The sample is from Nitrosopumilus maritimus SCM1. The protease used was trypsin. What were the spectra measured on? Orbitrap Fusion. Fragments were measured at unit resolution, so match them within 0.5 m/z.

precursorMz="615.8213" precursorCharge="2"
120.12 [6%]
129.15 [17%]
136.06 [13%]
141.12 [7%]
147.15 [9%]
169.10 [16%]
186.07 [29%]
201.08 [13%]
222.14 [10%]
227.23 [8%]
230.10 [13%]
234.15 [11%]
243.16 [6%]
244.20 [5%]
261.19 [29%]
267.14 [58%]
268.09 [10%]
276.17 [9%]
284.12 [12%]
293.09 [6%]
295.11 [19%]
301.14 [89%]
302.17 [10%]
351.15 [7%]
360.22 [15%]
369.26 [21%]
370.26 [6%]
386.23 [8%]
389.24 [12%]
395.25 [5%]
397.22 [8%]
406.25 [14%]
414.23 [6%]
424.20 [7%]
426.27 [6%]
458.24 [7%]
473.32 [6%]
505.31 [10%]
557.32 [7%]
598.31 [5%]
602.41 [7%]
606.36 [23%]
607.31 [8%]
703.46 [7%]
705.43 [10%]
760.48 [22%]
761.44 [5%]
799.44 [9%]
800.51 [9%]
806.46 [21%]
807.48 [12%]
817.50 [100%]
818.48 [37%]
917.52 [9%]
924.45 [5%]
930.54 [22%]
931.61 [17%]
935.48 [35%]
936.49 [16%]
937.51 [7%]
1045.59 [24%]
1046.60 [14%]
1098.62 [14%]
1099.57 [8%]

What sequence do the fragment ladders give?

Precursor m/z 615.8213, charge 2+, neutral mass 1229.628 Da.

y series read C-terminus first; origin at water plus a proton (19.018):
y1 147.15: +128.13 = K/Q
y2 261.19: +114.04 = N
y3 360.22: +99.03 = V
y4 473.32: +113.10 = L/I
y5 602.41: +129.09 = E
y6 703.46: +101.05 = T
y7 760.48: +57.02 = G
y8 817.50: +57.02 = G
y9 930.54: +113.04 = L/I
y10 1045.59: +115.05 = D
Interval from the last y ion to the full peptide (MH+): 185.05 = possibly A + N, or G + K/Q

b ladder, starting at 1.007 for a proton, read from the N-terminus:
b2 186.07: +185.06 = possibly A + N, or G + K/Q
b3 301.14: +115.07 = D
b4 414.23: +113.09 = L/I

Putting the steps together: {185.06}DLGGTELVN(K/Q). This is not a full sequence. L = Leu or Ile.

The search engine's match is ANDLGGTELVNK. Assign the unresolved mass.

The gap of 185.06 is AN, calculated 185.080.
The peptide's calculated mass is 1229.625 Da.

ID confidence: 99%
Peak assignments: 147.15 y1, 261.19 y2, 360.22 y3, 473.32 y4, 602.41 y5, 703.46 y6, 760.48 y7, 817.50 y8, 930.54 y9, 1045.59 y10, 186.07 b2, 301.14 b3, 414.23 b4, 129.15 y1-H2O, 243.16 y2-H2O, 799.44 y8-H2O, 169.10 b2-NH3, 284.12 b3-NH3, 397.22 b4-NH3, 386.23 a4, 761.44 y7 isotope, 818.48 y8 isotope, 931.61 y9 isotope, 1046.60 y10 isotope